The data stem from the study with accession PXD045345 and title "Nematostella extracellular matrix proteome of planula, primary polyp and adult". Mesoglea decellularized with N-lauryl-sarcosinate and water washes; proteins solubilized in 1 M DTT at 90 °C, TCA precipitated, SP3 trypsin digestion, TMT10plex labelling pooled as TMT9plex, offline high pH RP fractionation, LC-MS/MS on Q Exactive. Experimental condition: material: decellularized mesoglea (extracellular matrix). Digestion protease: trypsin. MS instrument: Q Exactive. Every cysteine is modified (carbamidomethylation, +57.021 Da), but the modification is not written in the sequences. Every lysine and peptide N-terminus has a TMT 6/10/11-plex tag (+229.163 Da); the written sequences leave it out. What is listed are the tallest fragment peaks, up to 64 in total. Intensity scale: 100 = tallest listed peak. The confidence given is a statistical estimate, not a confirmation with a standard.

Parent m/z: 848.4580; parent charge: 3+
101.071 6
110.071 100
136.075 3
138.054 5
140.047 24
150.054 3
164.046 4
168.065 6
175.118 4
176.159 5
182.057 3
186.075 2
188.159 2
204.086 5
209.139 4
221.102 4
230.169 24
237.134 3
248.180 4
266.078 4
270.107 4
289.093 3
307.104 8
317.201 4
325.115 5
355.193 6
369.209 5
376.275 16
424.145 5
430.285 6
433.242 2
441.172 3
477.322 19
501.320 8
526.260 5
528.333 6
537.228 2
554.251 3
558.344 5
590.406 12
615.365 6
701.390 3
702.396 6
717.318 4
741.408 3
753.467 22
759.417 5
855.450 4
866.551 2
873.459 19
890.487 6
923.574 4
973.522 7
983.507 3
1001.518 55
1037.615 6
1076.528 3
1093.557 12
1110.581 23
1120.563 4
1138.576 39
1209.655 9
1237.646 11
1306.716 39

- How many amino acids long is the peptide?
  The peptide is 21 residues long.

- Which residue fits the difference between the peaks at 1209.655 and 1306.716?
  The separation is 97.061, consistent with proline (P) at residue mass 97.053.

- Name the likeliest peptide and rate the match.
  SIAGGSGNQHVPGDNGIYITK
Certainty: confident, 99%

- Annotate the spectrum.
  101.071 = imm(Q), 110.071 = imm(H), 136.075 = imm(Y), 209.139 = int. HV-CO, 230.169 = intact tag, 237.134 = int. HV, 270.107 = int. PGD, 317.201 = b1, 376.275 = y1, 430.285 = b2, 441.172 = int. PGDNG, 477.322 = y2, 501.320 = b3, 554.251 = int. PGDNGI, 558.344 = b4, 590.406 = y3, 615.365 = b5, 702.396 = b6, 741.408 = b7-H2O, 753.467 = y4, 759.417 = b7, 855.450 = b8-H2O, 866.551 = y5, 873.459 = b8, 923.574 = y6, 973.522 = a9, 983.507 = b9-H2O, 1001.518 = b9, 1037.615 = y7, 1110.581 = a10, 1120.563 = b10-H2O, 1138.576 = b10, 1209.655 = y9, 1237.646 = b11, 1306.716 = y10

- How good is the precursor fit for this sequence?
  Computed m/z 848.4588, giving -0.9 ppm error.

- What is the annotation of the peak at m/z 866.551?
  Identity of m/z 866.551: y5 - the last 5 residues (IYITK), charge 1+.